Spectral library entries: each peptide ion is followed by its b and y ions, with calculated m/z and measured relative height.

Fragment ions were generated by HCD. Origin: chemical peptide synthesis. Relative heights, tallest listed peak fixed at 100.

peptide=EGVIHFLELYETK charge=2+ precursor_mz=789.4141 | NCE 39
147.113	57	y1
187.071	71	b2
248.160	100	y2
286.140	60	b3
377.203	17	y3
399.224	6	b4
536.283	44	b5
540.266	32	y4
590.306	19	y9(2+)
653.350	19	y5
683.351	38	b6
782.393	16	y6
796.435	24	b7
895.477	24	y7
925.478	45	b8
1038.562	23	b9
1042.546	30	y8
1179.604	15	y9
1201.625	6	b10
1292.688	1	y10

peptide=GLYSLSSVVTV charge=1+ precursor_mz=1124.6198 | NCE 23
318.202	2	y3
421.208	6	b4
504.303	3	y5
534.292	14	b5
591.335	11	y6
621.324	23	b6
704.419	5	y7
708.356	20	b7
791.451	6	y8
807.425	70	b8
906.493	100	b9
954.514	5	y9
1007.541	45	b10

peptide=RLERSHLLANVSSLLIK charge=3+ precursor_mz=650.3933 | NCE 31
147.113	47	y1
260.197	33	y2
278.172	1	b4(2+)
321.688	2	b5(2+)
373.281	8	y3
399.235	2	b3
503.301	3	b8(2+)
538.820	2	b9(2+)
595.841	14	b10(2+)
642.368	4	b5
645.375	23	b11(2+)
688.891	6	b12(2+)
732.408	45	b13(2+)
775.972	8	y14(2+)
788.950	81	b14(2+)
845.492	100	b15(2+)
902.034	30	b16(2+)
944.578	2	y9

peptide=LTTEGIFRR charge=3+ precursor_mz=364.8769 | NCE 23
175.119	1	y1
215.139	6	b2
324.701	6	y5(2+)
389.222	4	y6(2+)
439.746	85	y7(2+)
490.270	100	y8(2+)

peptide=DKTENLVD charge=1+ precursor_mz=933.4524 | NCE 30
244.129	50	b2
345.177	29	b3
474.219	53	b4
588.262	38	b5
701.346	92	b6
800.415	100	b7